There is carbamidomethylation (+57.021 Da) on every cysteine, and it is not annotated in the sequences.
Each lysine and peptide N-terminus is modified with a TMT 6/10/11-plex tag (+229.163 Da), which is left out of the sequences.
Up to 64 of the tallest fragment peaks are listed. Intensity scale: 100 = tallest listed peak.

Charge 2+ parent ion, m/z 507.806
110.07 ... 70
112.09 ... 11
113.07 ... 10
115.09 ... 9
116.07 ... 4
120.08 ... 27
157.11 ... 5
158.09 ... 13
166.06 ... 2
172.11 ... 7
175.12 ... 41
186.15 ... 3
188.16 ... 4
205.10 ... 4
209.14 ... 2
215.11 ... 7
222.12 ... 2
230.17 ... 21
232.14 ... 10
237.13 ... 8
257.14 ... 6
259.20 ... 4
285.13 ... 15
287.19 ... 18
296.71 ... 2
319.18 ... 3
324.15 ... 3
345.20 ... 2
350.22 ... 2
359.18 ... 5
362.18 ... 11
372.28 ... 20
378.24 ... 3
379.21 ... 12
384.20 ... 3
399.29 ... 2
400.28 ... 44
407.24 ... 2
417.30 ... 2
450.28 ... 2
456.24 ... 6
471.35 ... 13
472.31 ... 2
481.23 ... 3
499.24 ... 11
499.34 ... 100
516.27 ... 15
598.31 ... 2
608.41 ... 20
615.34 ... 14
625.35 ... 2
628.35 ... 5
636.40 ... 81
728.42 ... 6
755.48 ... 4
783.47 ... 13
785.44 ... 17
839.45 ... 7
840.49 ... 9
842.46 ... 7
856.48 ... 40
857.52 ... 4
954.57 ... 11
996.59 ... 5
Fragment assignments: 499.34 (b3), 636.40 (b4), 110.07 (H immonium), 400.28 (b2), 175.12 (y1), 120.08 (F immonium), 230.17 (whole tag), 608.41 (a4), 372.28 (a2), 287.19 (b1), 285.13 (HF internal), 516.27 (y4), 615.34 (y5), 471.35 (a3), 783.47 (b5), 158.09 (y1-17), 379.21 (y3), 499.24 (y4-17), 112.09 (R-17 immonium), 362.18 (y3-17), 232.14 (y2), 840.49 (b6), 237.13 (VH internal), 215.11 (y2-17), 728.42 (y6), 257.14 (HF-28 internal), 157.11 (y1-18), 755.48 (a5), 205.10 (FG internal), 259.20 (a1), 384.20 (VHF internal), 598.31 (y5-17), 209.14 (VH-28 internal), 350.22 (IVH internal)
Best hit: GIVHFGR [almost certain, 99%]
Formula: C44[13C]4H76N13[15N]O10; Explained intensity: 79%; Bonds covered: 6 of 6; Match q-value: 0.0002; Residues whose order the peaks leave open: none

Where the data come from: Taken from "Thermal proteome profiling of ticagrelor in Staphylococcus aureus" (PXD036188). The sample derives from Staphylococcus aureus. Protease for the digest: trypsin. Tandem mass spectra were obtained on Q Exactive.